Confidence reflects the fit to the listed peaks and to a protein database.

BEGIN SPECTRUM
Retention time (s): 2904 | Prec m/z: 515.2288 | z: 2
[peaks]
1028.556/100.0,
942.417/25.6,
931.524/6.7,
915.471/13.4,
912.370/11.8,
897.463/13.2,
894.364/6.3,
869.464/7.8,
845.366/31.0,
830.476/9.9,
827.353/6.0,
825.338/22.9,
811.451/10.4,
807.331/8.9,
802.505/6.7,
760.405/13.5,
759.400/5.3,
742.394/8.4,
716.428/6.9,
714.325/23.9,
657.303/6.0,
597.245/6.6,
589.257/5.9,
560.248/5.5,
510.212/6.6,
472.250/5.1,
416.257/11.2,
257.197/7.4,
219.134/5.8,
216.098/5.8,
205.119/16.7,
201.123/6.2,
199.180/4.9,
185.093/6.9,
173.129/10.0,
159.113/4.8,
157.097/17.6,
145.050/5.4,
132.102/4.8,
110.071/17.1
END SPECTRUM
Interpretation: SPMGPHSMSV - 99%
Calculated mass: 1028.4419 Da; Mass error: +1.1 ppm; Explained intensity: 43%; Bond coverage: 7 of 9; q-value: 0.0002; Protein match: Retinoic acid receptor RXR-alpha (RXRA, P19793); Organism: Homo sapiens; Observed mass: 1028.443 Da; Stretches of unproven order: H6-M8
Fragment annotation: 110.071 immonium H, 157.097 a2+, 185.093 b2+, 205.119 y2+, 560.248 y5+, 589.257 b6-H2O+, 657.303 y6+, 714.325 y7+, 807.331 b8-H2O+, 825.338 b8+, 827.353 y8-H2O+, 845.366 y8+, 894.364 b9-H2O+, 912.370 b9+, 942.417 y9+

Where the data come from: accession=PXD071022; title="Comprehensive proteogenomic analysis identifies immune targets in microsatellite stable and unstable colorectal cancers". This one is from Homo sapiens. Conditions of this sample: material: primary tumor tissue (colon); clinical group: colorectal adenocarcinoma; extract: HLA class I peptides (W6/32 immunoprecipitation). The samples were not digested with a protease. Instrument = Orbitrap Ascend.